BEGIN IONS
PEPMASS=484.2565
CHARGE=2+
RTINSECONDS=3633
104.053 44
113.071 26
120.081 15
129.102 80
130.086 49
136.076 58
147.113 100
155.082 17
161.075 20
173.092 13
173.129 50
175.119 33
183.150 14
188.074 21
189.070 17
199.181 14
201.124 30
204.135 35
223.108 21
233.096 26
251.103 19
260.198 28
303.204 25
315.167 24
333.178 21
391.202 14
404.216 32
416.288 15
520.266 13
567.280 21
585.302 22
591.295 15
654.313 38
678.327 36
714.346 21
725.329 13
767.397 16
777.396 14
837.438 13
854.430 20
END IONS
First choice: LSLSYAEGK, 0.50 / ISLSYAEGK, 0.50
Leucine and isoleucine cannot be told apart here.
Precursor neutral mass: 966.498 Da
Matched peaks, assuming the first: y1-H2O 129.10 | y1-NH3 130.09 | Y immonium 136.08 | y1 147.11 | a2 173.13 | b2 201.12 | y2 204.14 | int(SY-CO) 223.11 | int(SY) 251.10 | y3-H2O 315.17 | y3 333.18 | y4 404.22 | y5 567.28 | y6 654.31 | y7 767.40 | y8 854.43

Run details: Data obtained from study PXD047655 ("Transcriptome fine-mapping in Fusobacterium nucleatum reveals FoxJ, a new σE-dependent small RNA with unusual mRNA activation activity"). Sample species: Fusobacterium nucleatum subsp. nucleatum ATCC 23726. Experimental condition: strain: ATCC 23726; material: cells; genome: NZ_CP028109.1. Proteins were cut into peptides with trypsin. Fragmentation by HCD; spectra measured on Orbitrap Fusion.